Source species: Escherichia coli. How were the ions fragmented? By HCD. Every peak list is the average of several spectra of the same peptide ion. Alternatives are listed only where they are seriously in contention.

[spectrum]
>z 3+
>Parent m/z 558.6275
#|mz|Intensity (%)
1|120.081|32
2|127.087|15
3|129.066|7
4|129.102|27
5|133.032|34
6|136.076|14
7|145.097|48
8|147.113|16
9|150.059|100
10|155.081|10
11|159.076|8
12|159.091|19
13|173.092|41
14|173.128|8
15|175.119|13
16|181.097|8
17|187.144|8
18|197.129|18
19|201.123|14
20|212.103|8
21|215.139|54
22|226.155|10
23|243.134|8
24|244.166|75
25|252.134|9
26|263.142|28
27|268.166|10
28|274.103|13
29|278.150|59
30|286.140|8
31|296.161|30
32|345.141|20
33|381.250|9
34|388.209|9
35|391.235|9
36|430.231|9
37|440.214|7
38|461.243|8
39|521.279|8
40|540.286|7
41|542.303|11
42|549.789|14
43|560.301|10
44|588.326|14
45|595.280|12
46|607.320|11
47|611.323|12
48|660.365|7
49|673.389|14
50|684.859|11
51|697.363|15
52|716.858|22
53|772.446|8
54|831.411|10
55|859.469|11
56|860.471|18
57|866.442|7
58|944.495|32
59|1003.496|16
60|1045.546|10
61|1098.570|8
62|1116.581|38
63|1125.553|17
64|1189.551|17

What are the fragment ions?
150.06 y1; 278.15 int. PPT-H2O; 145.10 a2; 173.09 b2; 1116.58 b11; 296.16 int. PPT; 263.14 y2; 345.14 b4; 1003.50 b10; 697.36 b14-H2O++; 549.79 b11-H2O++; 274.10 int. TGD; 607.32 b12++; 155.08 b2-H2O; 388.21 int. HHL; 1098.57 b11-H2O; 212.10 b3-H2O; 461.24 y4; 286.14 int. GDI; 440.21 b5-H2O; 540.29 y5-H2O; 866.44 b9

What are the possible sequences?
#1 ATGDIATVHHLPPTLM [0.99]

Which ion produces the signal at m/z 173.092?
m/z 173.092 = b2; the first 2 residues (AT), charge 1+.

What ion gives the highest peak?
It is y1 at m/z 150.059: the last residue (M), charge 1+.

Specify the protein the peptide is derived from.
Outer membrane protein W (ompW, P0A915), residues 90 to 105.